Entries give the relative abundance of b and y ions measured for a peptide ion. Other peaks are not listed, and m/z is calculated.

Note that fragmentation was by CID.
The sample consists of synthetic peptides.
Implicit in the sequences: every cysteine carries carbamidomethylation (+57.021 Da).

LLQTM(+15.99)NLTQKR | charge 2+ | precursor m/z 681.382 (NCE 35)
568.298 ... 100% y9^2
1007.530 ... 67% y8
624.840 ... 50% y10^2
532.320 ... 47% y4
759.447 ... 41% y6
645.404 ... 40% y5
1135.589 ... 29% y9
906.483 ... 27% y7
504.269 ... 20% y8^2
431.272 ... 18% y3
303.214 ... 15% y2
1187.645 ... 14% b10
717.360 ... 12% b6
603.317 ... 12% b5
456.282 ... 10% b4
355.234 ... 10% b3
1059.550 ... 8% b9
227.175 ... 8% b2
830.444 ... 7% b7
931.492 ... 6% b8
594.326 ... 5% b10^2
380.227 ... 2% y6^2
323.206 ... 1% y5^2
1248.673 ... 1% y10

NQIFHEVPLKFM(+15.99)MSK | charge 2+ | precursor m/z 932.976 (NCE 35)
868.431 ... 100% b7
997.521 ... 39% y8
769.363 ... 23% b6
499.264 ... 21% y8^2
1096.589 ... 15% y9
787.384 ... 13% y6
755.383 ... 12% y12^2
1078.568 ... 12% b9
659.289 ... 11% y5
640.320 ... 11% b5
1362.691 ... 10% y11
811.925 ... 9% y13^2
1225.632 ... 9% y10
1509.759 ... 9% y12
875.955 ... 8% y14^2
356.193 ... 6% b3
1206.663 ... 6% b10
816.407 ... 6% b13^2
512.221 ... 5% y4
503.261 ... 4% b4
677.369 ... 3% b11^2
681.849 ... 3% y11^2
1622.843 ... 2% y13
1500.767 ... 2% b12
365.185 ... 2% y3
965.484 ... 1% b8
483.246 ... 1% b8^2
548.798 ... 1% y9^2
613.320 ... 1% y10^2
434.719 ... 1% b7^2
1718.839 ... 1% b14
1353.731 ... 1% b11
1631.807 ... 1% b13

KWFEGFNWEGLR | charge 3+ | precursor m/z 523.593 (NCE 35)
345.224 ... 100% y3
474.267 ... 88% y4
548.256 ... 59% b8^2
660.346 ... 58% y5
612.777 ... 40% b9^2
455.216 ... 38% b7^2
330.677 ... 32% y5^2
795.382 ... 29% b6
387.698 ... 26% y6^2
909.425 ... 22% b7
591.293 ... 21% b4
774.389 ... 21% y6
648.314 ... 19% b5
489.743 ... 14% y8^2
398.195 ... 13% b6^2
462.250 ... 12% b3
697.830 ... 12% b11^2
175.119 ... 8% y1
461.233 ... 7% y7^2
720.838 ... 6% y11^2
554.265 ... 6% y9^2
288.203 ... 5% y2
627.799 ... 5% y10^2
641.288 ... 5% b10^2
1095.505 ... 4% b8
315.182 ... 3% b2
237.637 ... 1% y4^2
324.661 ... 1% b5^2
173.116 ... 1% y3^2
296.150 ... 1% b4^2
158.094 ... 1% b2^2
1107.522 ... 1% y9
978.479 ... 1% y8
1281.569 ... 1% b10
921.458 ... 1% y7

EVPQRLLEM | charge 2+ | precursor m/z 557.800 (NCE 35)
443.744 ... 100% y7^2
483.274 ... 15% b8^2
886.482 ... 14% y7
836.499 ... 9% b7
279.101 ... 6% y2
392.185 ... 4% y3
229.118 ... 4% b2
723.415 ... 3% b6
965.541 ... 3% b8
661.370 ... 2% y5
505.269 ... 2% y4
493.279 ... 2% y8^2
454.230 ... 1% b4
418.753 ... 1% b7^2
610.331 ... 1% b5
362.211 ... 1% b6^2
395.218 ... 1% y6^2
789.429 ... 1% y6
326.171 ... 1% b3
985.550 ... 1% y8
331.189 ... 1% y5^2
305.669 ... 1% b5^2